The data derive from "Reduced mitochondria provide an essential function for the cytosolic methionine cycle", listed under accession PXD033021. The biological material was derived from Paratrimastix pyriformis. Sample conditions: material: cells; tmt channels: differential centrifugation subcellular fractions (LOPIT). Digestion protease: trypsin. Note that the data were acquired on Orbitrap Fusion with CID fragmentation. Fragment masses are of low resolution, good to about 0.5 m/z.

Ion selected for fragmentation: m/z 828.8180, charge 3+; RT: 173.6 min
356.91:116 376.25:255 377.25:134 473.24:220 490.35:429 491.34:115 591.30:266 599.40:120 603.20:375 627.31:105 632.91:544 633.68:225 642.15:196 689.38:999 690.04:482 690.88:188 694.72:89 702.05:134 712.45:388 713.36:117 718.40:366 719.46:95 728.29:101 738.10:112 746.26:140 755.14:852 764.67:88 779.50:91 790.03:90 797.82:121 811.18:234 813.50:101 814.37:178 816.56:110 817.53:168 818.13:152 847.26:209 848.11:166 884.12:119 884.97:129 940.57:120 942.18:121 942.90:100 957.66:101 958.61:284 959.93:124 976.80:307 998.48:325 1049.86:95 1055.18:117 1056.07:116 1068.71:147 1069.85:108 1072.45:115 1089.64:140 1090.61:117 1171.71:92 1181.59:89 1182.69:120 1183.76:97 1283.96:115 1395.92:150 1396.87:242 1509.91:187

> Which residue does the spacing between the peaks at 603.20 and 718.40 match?
The gap amounts to 115.20; the matching residue is aspartate (D) at residue mass 115.03.

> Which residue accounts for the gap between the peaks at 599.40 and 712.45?
The spacing comes out at 113.05. That corresponds to leucine or isoleucine (L/I), residue mass 113.08.

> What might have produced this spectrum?
[TMT6plex]-QQLILDQLTLLEEDLNK[TMT6plex]
How sure: high

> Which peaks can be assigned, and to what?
{"y1": 376.25, "y2": 490.35, "y3": 603.20, "y4": 718.40, "y5": 847.26, "y6": 976.80, "y7": 1089.64, "b3": 599.40, "b4": 712.45, "b6": 940.57, "b7": 1068.71, "b8": 1181.59, "b8 2+": 591.30, "b9 2+": 642.15, "b10": 1395.92, "b11 2+": 755.14, "b13 2+": 884.12, "b15 2+": 998.48, "y2-NH3": 473.24, "y7-NH3": 1072.45, "b9-H2O 2+": 632.91, "b10-H2O 2+": 689.38, "b16 2+ or y16-H2O 2+": 1055.18, "y2 iso1": 491.34, "b4 iso1": 713.36, "y4 iso1": 719.46, "b7 iso1": 1069.85, "y7 iso1": 1090.61}

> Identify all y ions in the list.
y1, y2, y3, y4, y5, y6 and y7.